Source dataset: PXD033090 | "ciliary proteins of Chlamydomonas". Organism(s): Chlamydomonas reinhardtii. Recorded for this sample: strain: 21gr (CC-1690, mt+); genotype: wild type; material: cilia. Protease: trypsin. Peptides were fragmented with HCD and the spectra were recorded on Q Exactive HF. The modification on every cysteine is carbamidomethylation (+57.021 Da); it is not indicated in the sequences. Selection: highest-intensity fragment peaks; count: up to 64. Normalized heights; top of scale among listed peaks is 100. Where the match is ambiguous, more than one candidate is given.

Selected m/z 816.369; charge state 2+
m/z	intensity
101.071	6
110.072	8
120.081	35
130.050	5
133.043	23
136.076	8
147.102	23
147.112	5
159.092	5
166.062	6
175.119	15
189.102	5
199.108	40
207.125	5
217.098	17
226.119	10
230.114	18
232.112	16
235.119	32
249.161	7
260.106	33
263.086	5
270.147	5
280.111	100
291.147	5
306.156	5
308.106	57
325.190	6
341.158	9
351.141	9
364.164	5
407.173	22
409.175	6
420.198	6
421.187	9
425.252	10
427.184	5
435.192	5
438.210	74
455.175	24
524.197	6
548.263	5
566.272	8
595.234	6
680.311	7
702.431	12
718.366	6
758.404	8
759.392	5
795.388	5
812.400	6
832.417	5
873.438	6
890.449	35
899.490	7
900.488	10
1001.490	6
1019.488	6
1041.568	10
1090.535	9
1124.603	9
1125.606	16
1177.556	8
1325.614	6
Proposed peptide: CFFSAEPINGAPHAN (confidence 0.99)
PTMs: only the fixed ones | Chemical formula: C72H102N20O22S | Bonds covered: 9 of 14 | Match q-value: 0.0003
Fragment annotation:
ion	m/z
imm. H	110.072
imm. F	120.081
a1	133.043
int(PH-CO)	207.125
int(GAP)	226.119
int(PH)	235.119
a2	280.111
int(APH)	306.156
b2	308.106
int(PIN)	325.190
y3	341.158
y4-H2O	420.198
y4-NH3	421.187
a3	427.184
y4	438.210
b3	455.175
b4-H2O	524.197
y6	566.272
b5-H2O	595.234
y7	680.311
y9	890.449
y10-H2O	1001.490
y10	1019.488
y11	1090.535
y12	1177.556